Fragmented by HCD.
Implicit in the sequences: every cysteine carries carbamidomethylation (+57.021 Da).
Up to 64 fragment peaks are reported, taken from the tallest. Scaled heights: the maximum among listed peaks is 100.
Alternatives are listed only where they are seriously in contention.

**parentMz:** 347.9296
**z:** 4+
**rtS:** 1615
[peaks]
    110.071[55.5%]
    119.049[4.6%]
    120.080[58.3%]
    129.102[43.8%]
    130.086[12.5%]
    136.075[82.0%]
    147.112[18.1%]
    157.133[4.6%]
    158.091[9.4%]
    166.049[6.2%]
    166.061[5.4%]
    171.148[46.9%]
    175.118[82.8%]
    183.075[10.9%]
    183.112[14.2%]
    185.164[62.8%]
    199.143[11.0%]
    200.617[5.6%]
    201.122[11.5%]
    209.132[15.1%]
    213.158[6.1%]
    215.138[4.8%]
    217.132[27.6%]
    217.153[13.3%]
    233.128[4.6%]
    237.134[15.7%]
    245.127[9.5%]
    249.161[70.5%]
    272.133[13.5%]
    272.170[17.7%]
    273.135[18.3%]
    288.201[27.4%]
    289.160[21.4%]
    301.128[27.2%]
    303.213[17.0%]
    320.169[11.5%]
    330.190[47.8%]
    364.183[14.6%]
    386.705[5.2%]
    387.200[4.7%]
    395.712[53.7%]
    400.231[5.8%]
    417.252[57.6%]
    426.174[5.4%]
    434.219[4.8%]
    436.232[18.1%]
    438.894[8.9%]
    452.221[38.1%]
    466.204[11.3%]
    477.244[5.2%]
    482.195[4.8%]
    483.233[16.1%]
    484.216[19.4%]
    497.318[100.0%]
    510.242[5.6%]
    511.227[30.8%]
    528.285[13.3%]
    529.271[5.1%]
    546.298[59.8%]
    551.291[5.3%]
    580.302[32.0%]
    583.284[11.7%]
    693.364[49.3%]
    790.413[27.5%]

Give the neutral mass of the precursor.
Neutral mass: 1387.689 Da; formula: (m/z − 1.00728) × 4.

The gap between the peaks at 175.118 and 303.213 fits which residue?
The distance between the peaks is 128.095, which fits the residue mass of lysine (K), 128.095.

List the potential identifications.
- AQVHYPFENKR | 0.99

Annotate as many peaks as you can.
175.118 = y1, 303.213 = y2, 417.252 = y3, 209.132 = y3²⁺, 546.298 = y4, 693.364 = y5, 790.413 = y6, 395.712 = y6²⁺, 477.244 = y7²⁺, 364.183 = y8³⁺, 436.232 = b4, 158.091 = y1-NH3, 400.231 = y3-NH3, 200.617 = y3-NH3²⁺, 528.285 = y4-H2O, 529.271 = y4-NH3, 386.705 = y6-H2O²⁺, 387.200 = y6-NH3²⁺, 183.075 = b2-NH3, 217.132 = internal-PF-CO, 237.134 = internal-VH, 245.127 = internal-PF, 273.135 = internal-HY-CO, 301.128 = internal-HY, 110.071 = H immonium, 120.080 = F immonium, 136.075 = Y immonium

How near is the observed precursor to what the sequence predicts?
The calculated m/z comes out at 347.9322, for an error of -7.5 ppm.

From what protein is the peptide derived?
Isoleucine--tRNA ligase, cytoplasmic (IARS1, P41252), residues 536 to 546.

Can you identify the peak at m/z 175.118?
The signal at m/z 175.118 is annotated y1: the last residue (R), charge 1+.